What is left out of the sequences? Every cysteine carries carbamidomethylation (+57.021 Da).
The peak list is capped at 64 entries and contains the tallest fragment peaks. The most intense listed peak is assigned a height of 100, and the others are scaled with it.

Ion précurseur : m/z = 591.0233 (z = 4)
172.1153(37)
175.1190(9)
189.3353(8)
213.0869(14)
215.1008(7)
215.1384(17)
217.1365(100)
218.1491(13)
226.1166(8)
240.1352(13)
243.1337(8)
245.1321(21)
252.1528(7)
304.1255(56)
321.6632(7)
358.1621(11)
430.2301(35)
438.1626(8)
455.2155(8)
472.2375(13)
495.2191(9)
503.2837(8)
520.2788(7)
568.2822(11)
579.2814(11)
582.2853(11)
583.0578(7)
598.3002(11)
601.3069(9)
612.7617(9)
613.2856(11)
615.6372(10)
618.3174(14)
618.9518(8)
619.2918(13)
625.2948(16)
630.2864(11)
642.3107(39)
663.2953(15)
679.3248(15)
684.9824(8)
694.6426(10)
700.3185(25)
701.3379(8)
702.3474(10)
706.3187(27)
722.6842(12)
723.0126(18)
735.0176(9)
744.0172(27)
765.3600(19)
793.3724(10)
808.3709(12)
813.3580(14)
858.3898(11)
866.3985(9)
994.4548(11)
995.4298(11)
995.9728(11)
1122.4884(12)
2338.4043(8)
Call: MLEDEKNEIHDELM(+15.99)DNNKK
Est. probability: 0.99
Theoretical neutral mass: 2360.0624 Da | Error: +0.7 ppm | Bonds covered: 10 of 18 | Neutral mass: 2360.064 Da | Order not fixed by the main ion series: D4-K6, N7-E8, D11-L13, N16-K19
Matched peaks:
a(2)	217.1365
y(18)^3	744.0172
y(17)^3	706.3187
b(2)	245.1321
y(6)	765.3600
y(16)^3	663.2953
y(5)	618.3174
y(9)	1122.4884
y(13)^2	808.3709
y(16)^2	994.4548
y(10)^2	630.2864
int LED	358.1621
b(8)^2	495.2191
y(4)	503.2837
y(4)^2	252.1528

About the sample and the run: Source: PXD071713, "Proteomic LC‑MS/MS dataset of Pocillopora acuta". This sample is of Pocillopora acuta origin. Protein digestion was performed with trypsin. Measured on Q Exactive HF (HCD).